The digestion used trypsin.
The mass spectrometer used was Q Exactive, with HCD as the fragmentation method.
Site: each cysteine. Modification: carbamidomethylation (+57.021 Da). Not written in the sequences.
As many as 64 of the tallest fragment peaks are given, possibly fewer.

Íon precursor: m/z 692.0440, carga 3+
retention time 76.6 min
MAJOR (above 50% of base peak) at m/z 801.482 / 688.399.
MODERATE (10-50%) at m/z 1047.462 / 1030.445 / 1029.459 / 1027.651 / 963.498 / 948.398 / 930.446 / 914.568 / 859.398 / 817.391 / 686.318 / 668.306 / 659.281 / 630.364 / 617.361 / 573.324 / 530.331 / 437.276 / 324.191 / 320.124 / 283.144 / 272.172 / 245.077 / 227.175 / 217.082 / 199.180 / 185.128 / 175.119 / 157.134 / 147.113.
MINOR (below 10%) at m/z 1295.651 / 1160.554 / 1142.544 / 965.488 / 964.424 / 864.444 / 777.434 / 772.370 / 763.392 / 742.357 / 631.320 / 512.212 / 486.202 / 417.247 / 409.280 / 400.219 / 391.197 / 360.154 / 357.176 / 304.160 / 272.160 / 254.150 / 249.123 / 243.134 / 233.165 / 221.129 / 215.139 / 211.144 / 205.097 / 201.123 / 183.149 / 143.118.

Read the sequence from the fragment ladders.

Given a precursor m/z of 692.0440 and a charge of 3+, the neutral mass equals 2073.110 Da.

Reading from the C-terminal end, the y series starts at water plus a proton (19.018):
y1 175.119: +156.101 = R
y2 304.160: +129.041 = E
y3 417.247: +113.087 = L/I
y4 530.331: +113.084 = L/I
y5 617.361: +87.030 = S
y6 688.399: +71.038 = A
y7 801.482: +113.083 = L/I
y8 914.568: +113.086 = L/I
y9 1027.651: +113.083 = L/I
Spacing between the final y ion and MH+: 1046.47 = an open gap

b ions read from the N-terminal end; the starting point is a proton (1.007):
b2 243.134: +242.127 = possibly E + L/I, or K + N
b3 357.176: +114.042 = N
b ion 948.398: +591.222 = an open gap
b ion 1047.462: +99.064 = V
b ion 1160.554: +113.092 = L/I

These singly charged ions give only part of the sequence: <gap 242.127>N<gap 591.222>VLLLASLLER. L = Leu or Ile.

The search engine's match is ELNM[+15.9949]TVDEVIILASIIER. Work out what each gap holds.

242.127 = EL (calculated 242.127)
591.222 = M[+15.9949]TVDE (calculated 591.221)
Peptide mass: 2073.103 Da (calculated).

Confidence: 0.99
What each peak is: 175.12 [y1], 304.16 [y2], 417.25 [y3], 530.33 [y4], 617.36 [y5], 688.40 [y6], 801.48 [y7], 914.57 [y8], 1027.65 [y9], 243.13 [b2], 357.18 [b3], 948.40 [b8], 1047.46 [b9], 1160.55 [b10], 400.22 [y3-NH3], 486.20 [b4-H2O], 686.32 [b6-H2O], 1029.46 [b9-H2O], 1030.45 [b9-NH3], 1142.54 [b10-H2O], 215.14 [a2], 157.13 [LA-CO internal], 185.13 [LA internal], 199.18 [II-CO internal], 201.12 [TV internal], 217.08 [DE-CO internal], 227.18 [II internal], 245.08 [DE internal], 254.15 [LAS-H2O internal], 272.16 [LAS internal]